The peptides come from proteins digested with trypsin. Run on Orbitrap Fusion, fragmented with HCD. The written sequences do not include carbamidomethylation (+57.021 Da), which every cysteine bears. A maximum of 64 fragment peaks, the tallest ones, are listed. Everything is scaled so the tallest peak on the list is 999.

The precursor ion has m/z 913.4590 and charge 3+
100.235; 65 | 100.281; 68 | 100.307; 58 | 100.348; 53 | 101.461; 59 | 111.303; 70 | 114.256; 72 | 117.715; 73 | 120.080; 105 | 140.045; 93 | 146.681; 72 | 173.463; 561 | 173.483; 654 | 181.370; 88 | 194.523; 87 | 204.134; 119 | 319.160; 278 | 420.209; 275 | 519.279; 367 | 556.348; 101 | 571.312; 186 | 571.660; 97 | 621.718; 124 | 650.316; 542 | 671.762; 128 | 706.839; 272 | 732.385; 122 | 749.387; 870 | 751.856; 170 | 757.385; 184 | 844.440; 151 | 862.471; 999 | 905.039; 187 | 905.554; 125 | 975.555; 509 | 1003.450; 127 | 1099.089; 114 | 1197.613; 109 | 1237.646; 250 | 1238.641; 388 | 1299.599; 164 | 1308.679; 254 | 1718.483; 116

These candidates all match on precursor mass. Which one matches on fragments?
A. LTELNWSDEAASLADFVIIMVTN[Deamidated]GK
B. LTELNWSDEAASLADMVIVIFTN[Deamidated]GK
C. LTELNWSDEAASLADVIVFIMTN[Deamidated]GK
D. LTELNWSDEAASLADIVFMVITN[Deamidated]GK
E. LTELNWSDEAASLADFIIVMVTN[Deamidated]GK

E, peptide LTELNWSDEAASLADFIIVMVTN[Deamidated]GK. Matches (b and y ions) = 10 for A, 7 for B, 7 for C, 7 for D and 12 for E.

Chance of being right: 98%
Matched peaks: y8+ (862.471), y7+ (749.387), y6+ (650.316), y9+ (975.555), y5+ (519.279), y3+ (319.160), y4+ (420.209), y12+ (1308.679), y11+ (1237.646), b5+ (571.312), b6+ (757.385), b12-H2O+ (1299.599), y2+ (204.134), immonium F (120.080)